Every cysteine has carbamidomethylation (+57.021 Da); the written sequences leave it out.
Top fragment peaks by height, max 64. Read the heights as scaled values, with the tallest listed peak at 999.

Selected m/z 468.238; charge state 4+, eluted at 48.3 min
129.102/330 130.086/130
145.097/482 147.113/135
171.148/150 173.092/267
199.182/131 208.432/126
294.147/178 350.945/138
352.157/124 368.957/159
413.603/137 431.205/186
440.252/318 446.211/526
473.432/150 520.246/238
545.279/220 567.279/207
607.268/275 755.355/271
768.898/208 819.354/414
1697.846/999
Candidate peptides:
  ATPPKLEDKAPDSPEM[Oxidation]K, fairly confident
Molecular formula: C80H132N20O29S | Calculated monoisotopic mass: 1868.9190 Da | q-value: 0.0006
Ions assigned:
129.102/330[y1-H2O] 130.086/130[y1-NH3]
145.097/482[a2] 147.113/135[y1]
171.148/150[none] 173.092/267[b2]
199.182/131[none] 208.432/126[none]
294.147/178[y2] 350.945/138[none]
352.157/124[none] 368.957/159[none]
413.603/137[none] 431.205/186[none]
440.252/318[none] 446.211/526[none]
473.432/150[none] 520.246/238[y4]
545.279/220[none] 567.279/207[none]
607.268/275[y5] 755.355/271[y7-CH4SO]
768.898/208[none] 819.354/414[y7]
1697.846/999[y15]

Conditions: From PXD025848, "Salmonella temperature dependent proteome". The sample analysed here came from Salmonella enterica subsp. enterica serovar Typhimurium str. 14028S. Conditions of this sample: strain: 14028s (NCTC 12023); genotype: wild type; material: whole cell lysate; treatment: growth temperature 20 °C; medium: LB medium. Enzymatic digestion was performed using trypsin. Spectra were acquired on Q Exactive.